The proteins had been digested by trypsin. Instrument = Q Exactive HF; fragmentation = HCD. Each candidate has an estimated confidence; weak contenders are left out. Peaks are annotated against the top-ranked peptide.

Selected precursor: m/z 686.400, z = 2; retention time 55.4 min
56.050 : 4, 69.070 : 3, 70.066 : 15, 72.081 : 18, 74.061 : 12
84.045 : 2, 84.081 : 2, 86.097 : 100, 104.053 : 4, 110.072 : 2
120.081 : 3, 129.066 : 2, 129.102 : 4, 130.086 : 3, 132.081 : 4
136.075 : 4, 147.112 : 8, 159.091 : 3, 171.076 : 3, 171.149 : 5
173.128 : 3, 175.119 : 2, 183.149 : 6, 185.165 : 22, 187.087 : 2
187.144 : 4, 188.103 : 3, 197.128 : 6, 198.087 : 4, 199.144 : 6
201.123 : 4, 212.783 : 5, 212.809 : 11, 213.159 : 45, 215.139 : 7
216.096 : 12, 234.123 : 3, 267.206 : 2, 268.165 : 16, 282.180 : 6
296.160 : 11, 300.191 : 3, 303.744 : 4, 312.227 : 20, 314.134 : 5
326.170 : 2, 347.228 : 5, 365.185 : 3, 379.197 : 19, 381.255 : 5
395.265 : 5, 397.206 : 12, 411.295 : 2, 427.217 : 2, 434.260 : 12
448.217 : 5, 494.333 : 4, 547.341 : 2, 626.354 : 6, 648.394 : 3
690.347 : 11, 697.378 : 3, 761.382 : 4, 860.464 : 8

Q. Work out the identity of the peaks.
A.
70.07: immonium P
72.08: immonium V
74.06: immonium T
84.08: immonium K-NH3
86.10: immonium L/I
104.05: immonium M
129.10: y1-H2O
130.09: y1-NH3
147.11: y1
171.15: internal VV-CO
185.17: a2
199.14: internal VV
201.12: y2-NH3
213.16: b2
268.17: internal VAP
282.18: internal API
300.19: internal VVT
312.23: b3
326.17: internal PID
365.19: y3
397.21: internal APID
411.30: b4
494.33: b5-H2O
690.35: y6
761.38: y7

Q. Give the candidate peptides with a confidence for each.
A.
1) IVVVTVAPIDM[+15.9949]AK	high, 99%

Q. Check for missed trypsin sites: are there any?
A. No missed cleavages.

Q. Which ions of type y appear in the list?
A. y1, y3, y6 and y7.